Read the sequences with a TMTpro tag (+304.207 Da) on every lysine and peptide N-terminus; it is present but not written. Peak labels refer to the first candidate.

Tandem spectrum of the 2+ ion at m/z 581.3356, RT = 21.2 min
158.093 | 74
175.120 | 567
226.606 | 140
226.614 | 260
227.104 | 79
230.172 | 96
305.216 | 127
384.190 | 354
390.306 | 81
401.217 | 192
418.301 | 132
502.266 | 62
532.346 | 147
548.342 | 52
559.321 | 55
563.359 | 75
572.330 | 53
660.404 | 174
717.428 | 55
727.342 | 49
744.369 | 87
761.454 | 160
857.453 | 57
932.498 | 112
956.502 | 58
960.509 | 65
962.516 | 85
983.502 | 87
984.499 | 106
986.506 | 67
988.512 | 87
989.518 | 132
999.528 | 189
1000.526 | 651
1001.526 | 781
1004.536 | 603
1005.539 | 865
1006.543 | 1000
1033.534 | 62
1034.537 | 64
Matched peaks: 158.093 [y1-NH3], 175.120 [y1], 305.216 [whole tag], 384.190 [y3-NH3], 390.306 [a1], 401.217 [y3], 418.301 [b1], 502.266 [y4], 532.346 [b2], 572.330 [parent-H2O++], 660.404 [b3], 727.342 [y6-NH3], 744.369 [y6], 761.454 [b4]
ID: LNQTPER
Match probability: 0.99
Other candidates: none found
Theoretical neutral mass: 1160.6474 Da | Matched intensity: 28% | Cleavages seen: 5 of 6 | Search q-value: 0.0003 | Source protein: Myotubularin-related protein 13 (Sbf2, E9PXF8) | Position in protein: 1676-1682 | Observed mass: 1160.657 Da | Stretches of unproven order: P5-E6

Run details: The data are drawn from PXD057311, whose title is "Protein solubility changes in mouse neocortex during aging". Sample source (organism): Mus musculus. Recorded for this sample: run type: fraction series; material: neocortex; fraction: basic pH fraction 54. The proteins had been digested by trypsin. Fragment spectra were generated by HCD and measured on Orbitrap Exploris 480.